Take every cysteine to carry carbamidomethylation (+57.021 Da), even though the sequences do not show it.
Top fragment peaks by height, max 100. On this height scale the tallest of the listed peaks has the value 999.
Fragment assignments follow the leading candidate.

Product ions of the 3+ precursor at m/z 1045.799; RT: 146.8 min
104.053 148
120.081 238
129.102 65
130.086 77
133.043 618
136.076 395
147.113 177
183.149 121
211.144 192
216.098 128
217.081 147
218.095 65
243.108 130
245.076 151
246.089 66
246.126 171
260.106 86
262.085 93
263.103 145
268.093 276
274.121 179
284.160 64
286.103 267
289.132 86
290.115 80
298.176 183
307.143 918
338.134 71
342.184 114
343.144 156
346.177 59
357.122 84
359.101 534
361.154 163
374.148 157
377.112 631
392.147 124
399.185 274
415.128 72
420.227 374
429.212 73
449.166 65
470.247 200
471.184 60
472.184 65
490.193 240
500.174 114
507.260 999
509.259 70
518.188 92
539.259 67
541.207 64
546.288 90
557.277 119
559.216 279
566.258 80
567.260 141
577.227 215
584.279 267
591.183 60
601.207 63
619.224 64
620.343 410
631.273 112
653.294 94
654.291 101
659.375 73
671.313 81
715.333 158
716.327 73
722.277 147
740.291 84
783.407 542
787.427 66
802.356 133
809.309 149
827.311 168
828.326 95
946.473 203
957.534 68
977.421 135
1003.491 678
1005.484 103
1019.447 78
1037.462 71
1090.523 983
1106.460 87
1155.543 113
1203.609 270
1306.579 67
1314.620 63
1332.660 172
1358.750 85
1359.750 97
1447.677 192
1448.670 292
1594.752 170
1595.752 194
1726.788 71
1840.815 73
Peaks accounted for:
147.11,y1
307.14,y2
420.23,y3
507.26,y4
620.34,y5
783.41,y6
946.47,y7
1003.49,y8
1090.52,y9
1203.61,y10
1332.66,y11
1447.68,y12
1594.75,y13
217.08,b2
377.11,b3
490.19,b4
577.23,b5
740.29,b6
1037.46,b9
129.10,y1-H2O
130.09,y1-NH3
289.13,y2-H2O
290.12,y2-NH3
715.33,y12-H2O++
359.10,b3-H2O
472.18,b4-H2O
559.22,b5-H2O
722.28,b6-H2O
809.31,b7-H2O
1019.45,b9-H2O
183.15,int(PL-CO)
211.14,int(PL)
218.10,int(NM-CO)
243.11,int(QN)
245.08,int(DE)
246.09,int(NM)
246.13,int(CL-CO)
260.11,int(MQ)
262.09,int(TC)
263.10,int(FD)
274.12,int(CL)
298.18,int(SPL)
338.13,int(SYS)
342.18,int(PLM)
343.14,int(CLS-H2O)
361.15,int(CLS)
374.15,int(MQN)
392.15,int(FDE)
471.18,int(SGYY)
104.05,M immonium
120.08,F immonium
133.04,C(cam) immonium
136.08,Y immonium
1448.67,y12 isotope
1595.75,y13 isotope
Possible identities:
* DTCLSYSPLMQNMFDELSGYYLSLCK [0.99]
Formula: C137H207N31O45S4
Calculated mass: 3134.3745 Da
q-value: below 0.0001
Protein: UDP-glucuronosyltransferase (Ugt2b37, Q8VCN3)
Position in protein: 104-129
Neutral mass: 3134.375 Da

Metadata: The analysed material came from Mus musculus. Sample details: genotype: wild type; material: kidney; extract: integral membrane fraction (carbonate-extracted); time: adult. The peptides come from proteins digested with trypsin.